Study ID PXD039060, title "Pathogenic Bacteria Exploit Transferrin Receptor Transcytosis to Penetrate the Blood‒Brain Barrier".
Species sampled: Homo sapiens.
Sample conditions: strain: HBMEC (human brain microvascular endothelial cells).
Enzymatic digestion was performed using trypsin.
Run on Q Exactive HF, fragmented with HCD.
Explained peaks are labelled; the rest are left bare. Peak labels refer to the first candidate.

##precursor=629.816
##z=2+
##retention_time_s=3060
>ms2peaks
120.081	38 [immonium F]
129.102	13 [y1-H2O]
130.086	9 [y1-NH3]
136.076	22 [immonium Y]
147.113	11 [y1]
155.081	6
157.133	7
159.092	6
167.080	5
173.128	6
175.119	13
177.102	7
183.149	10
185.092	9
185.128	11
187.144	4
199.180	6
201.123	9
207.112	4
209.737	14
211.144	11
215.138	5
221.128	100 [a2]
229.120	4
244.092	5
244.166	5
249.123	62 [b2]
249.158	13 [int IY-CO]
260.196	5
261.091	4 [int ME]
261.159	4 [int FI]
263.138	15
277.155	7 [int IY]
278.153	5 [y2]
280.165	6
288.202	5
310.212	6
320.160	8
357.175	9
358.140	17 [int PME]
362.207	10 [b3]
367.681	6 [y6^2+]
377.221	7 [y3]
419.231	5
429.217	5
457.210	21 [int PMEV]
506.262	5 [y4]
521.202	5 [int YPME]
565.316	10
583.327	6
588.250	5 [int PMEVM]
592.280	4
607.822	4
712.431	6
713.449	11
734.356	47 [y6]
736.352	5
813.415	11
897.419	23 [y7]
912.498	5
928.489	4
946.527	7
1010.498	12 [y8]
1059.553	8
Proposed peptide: TFIYPMEVMK, probability 0.99
Modified residues: none | Theoretical neutral mass: 1257.6138 Da | Share of listed intensity explained: 60% | Bonds covered: 7 of 9 | Organism: Homo sapiens | Order not fixed by the main ion series: T1-F2, P5-M6